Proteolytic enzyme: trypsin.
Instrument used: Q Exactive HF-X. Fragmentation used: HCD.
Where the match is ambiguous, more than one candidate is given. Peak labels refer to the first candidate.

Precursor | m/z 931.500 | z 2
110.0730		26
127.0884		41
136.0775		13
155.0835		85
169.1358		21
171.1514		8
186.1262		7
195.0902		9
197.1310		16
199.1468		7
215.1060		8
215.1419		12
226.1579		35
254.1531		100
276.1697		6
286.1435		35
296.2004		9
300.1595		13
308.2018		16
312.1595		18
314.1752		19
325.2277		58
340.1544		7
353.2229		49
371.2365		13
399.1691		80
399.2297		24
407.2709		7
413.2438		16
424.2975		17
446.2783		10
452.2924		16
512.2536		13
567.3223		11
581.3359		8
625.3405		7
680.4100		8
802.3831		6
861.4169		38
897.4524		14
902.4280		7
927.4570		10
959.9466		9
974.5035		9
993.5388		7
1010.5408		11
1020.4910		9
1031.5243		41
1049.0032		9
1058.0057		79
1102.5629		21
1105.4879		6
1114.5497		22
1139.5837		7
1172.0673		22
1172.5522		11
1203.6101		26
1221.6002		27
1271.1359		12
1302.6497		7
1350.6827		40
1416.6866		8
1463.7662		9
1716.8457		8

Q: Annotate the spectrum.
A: 1031.5243 [y10], 1350.6827 [y13], 861.4169 [y8], 286.1435 [b3], 1203.6101 [y12], 399.2297 [b4], 1102.5629 [y11], 413.2438 [internal DALI], 300.1595 [internal DAL], 371.2365 [a4], 446.2783 [y4], 1463.7662 [y14], 974.5035 [y9], 215.1060 [b2], 276.1697 [y2]

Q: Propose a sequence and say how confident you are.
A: VDALIFTAGIGENDAVTR
Conf.: almost certain, 99%
Likely co-fragmented peptide: GPVVVDIPVDYSHNYELGSQLIHGEG [z=3] - 155.0835 [b2], 254.1531 [b3], 353.2229 [b4], 399.1691 [y4], 452.2924 [b5], 512.2536 [y5], 567.3223 [b6], 625.3405 [y6], 680.4100 [b7], 897.4524 [y9], 1010.5408 [y10], 1139.5837 [y11], 1302.6497 [y12], 1416.6866 [y13]